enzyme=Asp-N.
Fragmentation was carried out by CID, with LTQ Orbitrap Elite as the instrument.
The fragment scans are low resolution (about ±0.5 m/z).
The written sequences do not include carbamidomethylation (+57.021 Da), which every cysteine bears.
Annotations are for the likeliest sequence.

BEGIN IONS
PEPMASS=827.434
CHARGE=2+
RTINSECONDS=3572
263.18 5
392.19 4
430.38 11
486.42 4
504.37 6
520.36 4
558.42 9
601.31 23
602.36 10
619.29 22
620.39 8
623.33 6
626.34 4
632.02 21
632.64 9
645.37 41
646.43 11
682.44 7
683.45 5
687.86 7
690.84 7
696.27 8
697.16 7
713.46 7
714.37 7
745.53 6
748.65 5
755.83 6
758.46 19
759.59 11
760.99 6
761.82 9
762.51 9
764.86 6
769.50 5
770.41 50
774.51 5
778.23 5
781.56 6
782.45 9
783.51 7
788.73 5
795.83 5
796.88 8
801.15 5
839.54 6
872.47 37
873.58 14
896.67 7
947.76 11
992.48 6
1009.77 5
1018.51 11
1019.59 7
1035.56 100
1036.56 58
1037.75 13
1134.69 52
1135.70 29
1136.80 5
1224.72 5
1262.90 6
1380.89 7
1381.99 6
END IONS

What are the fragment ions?
- 263.18: b2
- 392.19: b3
- 430.38: y4
- 520.36: b4
- 558.42: y5
- 601.31: b5-H2O
- 619.29: b5
- 620.39: b5 isotope
- 632.02: y11²⁺
- 645.37: y6
- 646.43: y6 isotope
- 696.27: y12²⁺
- 758.46: y7
- 759.59: y7 isotope
- 770.41: y13²⁺
- 782.45: b6
- 872.47: y8
- 873.58: y8 isotope
- 992.48: b8-NH3
- 1018.51: y9-NH3
- 1019.59: y9-NH3 isotope
- 1035.56: y9
- 1036.56: y9 isotope
- 1134.69: y10
- 1135.70: y10 isotope
- 1224.72: b10

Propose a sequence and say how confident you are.
DFEKVYNLSKRPTG
Posterior probability: 99%
Could also be: nothing close

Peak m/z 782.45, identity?
The ion observed at m/z 782.45 is b6. It represents the first 6 residues (DFEKVY), charge 1+.

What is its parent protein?
Putative thiosulfate sulfurtransferase, mitochondrial (SPAC4H3.07c, Q10215), residues 30 to 43.